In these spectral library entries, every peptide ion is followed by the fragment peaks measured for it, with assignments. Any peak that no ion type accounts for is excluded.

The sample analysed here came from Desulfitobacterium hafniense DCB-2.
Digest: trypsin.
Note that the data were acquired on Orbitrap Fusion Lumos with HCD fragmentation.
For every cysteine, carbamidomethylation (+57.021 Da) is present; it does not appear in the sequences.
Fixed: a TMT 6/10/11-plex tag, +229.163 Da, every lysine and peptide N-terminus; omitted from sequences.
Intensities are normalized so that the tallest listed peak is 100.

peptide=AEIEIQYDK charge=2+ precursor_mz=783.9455
136.08 3 imm Y
215.14 5 internal EI-CO
225.12 4 internal EI-H2O
230.17 100 whole tag
242.15 2 internal IQ
243.13 6 internal EI
273.21 14 a(1)+
301.21 28 b(1)+
371.19 2 internal EIQ
372.18 4 internal EIE
376.28 56 y(1)+
402.26 17 a(2)+
430.25 72 b(2)+
474.28 2 y(2)-NH3+
491.30 11 y(2)+
515.34 15 a(3)+
543.34 28 b(3)+
644.38 15 a(4)+
654.37 20 y(3)+
672.38 80 b(4)+
764.41 5 y(4)-H2O+
765.40 6 y(4)-NH3+
885.52 4 a(6)+
895.51 13 y(5)+
913.52 21 b(6)+
1024.55 9 y(6)+
1076.58 4 b(7)+
1137.64 5 y(7)+
1191.61 14 b(8)+
1266.68 5 y(8)+
Match probability: 99%

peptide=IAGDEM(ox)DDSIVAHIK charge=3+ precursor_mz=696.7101
110.07 31 imm H
181.11 6 internal AH-CO
203.07 6 internal DS
209.10 18 internal AH
223.16 12 internal HI-CO
230.17 40 whole tag
231.06 4 internal DD
251.15 7 internal HI
263.07 5 internal M(ox)D
277.09 4 internal EM(ox)
300.08 6 internal DDS-H2O
308.17 11 internal VAH
313.71 28 y(3)++
315.26 14 a(1)+
318.09 4 internal DDS
322.19 4 internal AHI
343.26 21 b(1)+
349.23 9 y(4)++
376.28 98 y(1)+
378.10 3 internal M(ox)DD
398.77 5 y(5)++
414.29 17 b(2)+
471.32 10 b(3)+
489.36 100 y(2)+
586.34 60 b(4)+
626.42 57 y(3)+
675.38 3 p-CH4SO+++
687.39 11 a(5)+
715.39 56 b(5)+
796.53 28 y(5)+
798.42 8 b(6)-CH4SO+
862.42 12 b(6)+
909.61 3 y(6)+
913.45 14 b(7)-CH4SO+
977.45 7 b(7)+
1028.48 27 b(8)-CH4SO+
1092.48 11 b(8)+
1115.51 27 b(9)-CH4SO+
1161.50 14 b(9)-H2O+
1179.51 17 b(9)+
1228.60 9 b(10)-CH4SO+
1292.59 4 b(10)+
1327.66 6 b(11)-CH4SO+
1398.70 4 b(12)-CH4SO+
Match probability: 99%